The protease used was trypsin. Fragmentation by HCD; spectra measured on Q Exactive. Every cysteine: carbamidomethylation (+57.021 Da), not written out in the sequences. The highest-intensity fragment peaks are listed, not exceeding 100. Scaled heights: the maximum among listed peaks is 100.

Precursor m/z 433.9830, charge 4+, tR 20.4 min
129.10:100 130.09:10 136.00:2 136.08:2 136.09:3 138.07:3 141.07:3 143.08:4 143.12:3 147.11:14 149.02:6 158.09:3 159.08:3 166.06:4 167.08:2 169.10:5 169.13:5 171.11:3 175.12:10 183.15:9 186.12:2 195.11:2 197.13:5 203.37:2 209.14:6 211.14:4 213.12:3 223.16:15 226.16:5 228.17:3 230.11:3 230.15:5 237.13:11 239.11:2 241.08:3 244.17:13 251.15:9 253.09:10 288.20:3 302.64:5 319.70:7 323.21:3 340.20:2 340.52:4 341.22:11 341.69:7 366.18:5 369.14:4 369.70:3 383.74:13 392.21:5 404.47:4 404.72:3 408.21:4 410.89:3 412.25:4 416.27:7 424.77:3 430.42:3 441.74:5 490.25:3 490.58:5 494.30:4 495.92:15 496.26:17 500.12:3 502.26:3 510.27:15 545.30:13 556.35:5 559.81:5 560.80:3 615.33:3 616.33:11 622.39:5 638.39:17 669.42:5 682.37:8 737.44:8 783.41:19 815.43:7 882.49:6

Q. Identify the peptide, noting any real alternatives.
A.
1) TKQEQVHVTHEQIR (confidence 99%)

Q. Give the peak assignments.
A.
783.41: y6
510.27: y8++
545.30: y4
175.12: y1
682.37: y5
341.69: y5++
416.27: y3
882.49: y7
441.74: y7++
559.81: y9++
392.21: y6++
230.15: b2
340.52: y8+++
213.12: b2-NH3
615.33: y10-NH3++
288.20: y2
158.09: y1-NH3
340.20: b3-H2O